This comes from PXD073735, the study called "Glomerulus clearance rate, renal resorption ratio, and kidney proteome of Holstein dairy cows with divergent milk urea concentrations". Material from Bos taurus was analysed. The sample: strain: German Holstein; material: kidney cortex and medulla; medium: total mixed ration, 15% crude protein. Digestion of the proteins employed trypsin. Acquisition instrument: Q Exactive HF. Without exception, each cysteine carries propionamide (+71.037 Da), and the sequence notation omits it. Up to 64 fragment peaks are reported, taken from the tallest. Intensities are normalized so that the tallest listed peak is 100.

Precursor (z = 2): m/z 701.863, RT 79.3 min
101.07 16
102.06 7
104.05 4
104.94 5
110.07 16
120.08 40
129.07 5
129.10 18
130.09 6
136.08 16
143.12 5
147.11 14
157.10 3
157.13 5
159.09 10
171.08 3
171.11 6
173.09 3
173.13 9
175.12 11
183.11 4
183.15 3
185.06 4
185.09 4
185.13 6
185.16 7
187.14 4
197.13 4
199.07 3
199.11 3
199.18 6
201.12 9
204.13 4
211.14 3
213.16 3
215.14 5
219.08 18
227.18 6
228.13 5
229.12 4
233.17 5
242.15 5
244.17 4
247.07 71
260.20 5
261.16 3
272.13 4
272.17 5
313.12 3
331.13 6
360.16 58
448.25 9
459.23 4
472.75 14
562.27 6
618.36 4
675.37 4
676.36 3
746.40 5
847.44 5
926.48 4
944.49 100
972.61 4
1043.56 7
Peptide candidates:
1. DMLVPTAIWSGGR (high)
PTMs: none
Chemical formula: C62H99N17O18S
Cleavages seen: 7 of 12
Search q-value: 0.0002
From protein: Lipase (LIPA, A6H713)
Location: 332-344
Species: Bos taurus
Peaks accounted for:
mz,ion
175.12,y1 +R
562.27,y5
746.40,y7 +AI
847.44,y8 +T
944.49,y9 +P
472.75,y9 2+
1043.56,y10 +V
247.07,b2 +DM
360.16,b3 +L
459.23,b4 +V
926.48,y9-H2O
219.08,a2
157.13,int(AI-CO)
171.11,int(PT-CO)
173.09,int(TA)
185.13,int(AI)
185.16,int(LV-CO)
197.13,int(VP)
199.11,int(PT)
213.16,int(LV)
104.05,imm(M)
159.09,imm(W)